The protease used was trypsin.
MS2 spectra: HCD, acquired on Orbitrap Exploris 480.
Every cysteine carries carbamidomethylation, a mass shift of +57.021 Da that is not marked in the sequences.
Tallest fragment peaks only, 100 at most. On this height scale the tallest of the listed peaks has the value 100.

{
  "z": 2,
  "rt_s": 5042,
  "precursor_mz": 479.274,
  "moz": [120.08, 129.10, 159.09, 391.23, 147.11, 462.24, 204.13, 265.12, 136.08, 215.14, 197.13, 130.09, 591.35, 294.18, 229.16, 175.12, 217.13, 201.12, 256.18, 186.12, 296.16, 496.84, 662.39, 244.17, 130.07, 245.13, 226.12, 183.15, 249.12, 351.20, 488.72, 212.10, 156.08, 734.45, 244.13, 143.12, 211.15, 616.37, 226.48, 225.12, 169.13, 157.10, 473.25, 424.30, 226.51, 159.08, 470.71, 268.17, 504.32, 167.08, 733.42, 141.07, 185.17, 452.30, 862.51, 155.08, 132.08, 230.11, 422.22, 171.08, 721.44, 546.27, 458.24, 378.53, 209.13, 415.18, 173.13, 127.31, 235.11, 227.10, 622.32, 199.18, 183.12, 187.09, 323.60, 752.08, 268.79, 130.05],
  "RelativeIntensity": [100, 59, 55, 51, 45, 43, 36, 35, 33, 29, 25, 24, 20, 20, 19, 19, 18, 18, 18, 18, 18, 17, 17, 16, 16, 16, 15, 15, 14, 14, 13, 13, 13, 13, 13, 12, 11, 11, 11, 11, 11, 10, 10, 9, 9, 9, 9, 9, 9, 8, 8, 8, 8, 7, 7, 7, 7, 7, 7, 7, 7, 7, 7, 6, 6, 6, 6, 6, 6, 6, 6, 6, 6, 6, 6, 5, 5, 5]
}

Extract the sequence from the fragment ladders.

The precursor is at m/z 479.274, its charge is 2+, and its neutral mass is 956.533 Da.

y series, C-terminal end first, starting from the mass of water plus a proton (19.018):
y1 147.11: +128.09 = K
y2 294.18: +147.07 = F
y3 391.23: +97.05 = P
y4 504.32: +113.09 = L/I
y5 591.35: +87.03 = S
y6 662.39: +71.04 = A
Between the last y ion and the whole peptide (MH+): 295.15 = an unassigned stretch

b-ion series, N-terminus onward, starting at 1.007 (a proton):
b? 225.12: +224.11 = an unassigned stretch
b? 296.16: +71.04 = A

Putting the steps together: <224.11>AASLPFK. This is not a full sequence. I and L are not distinguished.

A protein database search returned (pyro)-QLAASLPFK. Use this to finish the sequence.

224.11 Da is (pyro)-QL, whose residues add up to 224.116.
Calculated mass 956.533 Da; observed 956.533 Da.

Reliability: 99%
Peak assignments:
ion	m/z
imm(F)	120.08
y1-H2O	129.10
y1-NH3	130.09
y1	147.11
a2	197.13
internal AAS-H2O	212.10
b2	225.12
internal AAS	230.11
a3	268.17
y2	294.18
b3	296.16
y3	391.23
y4	504.32
y5	591.35
y6	662.39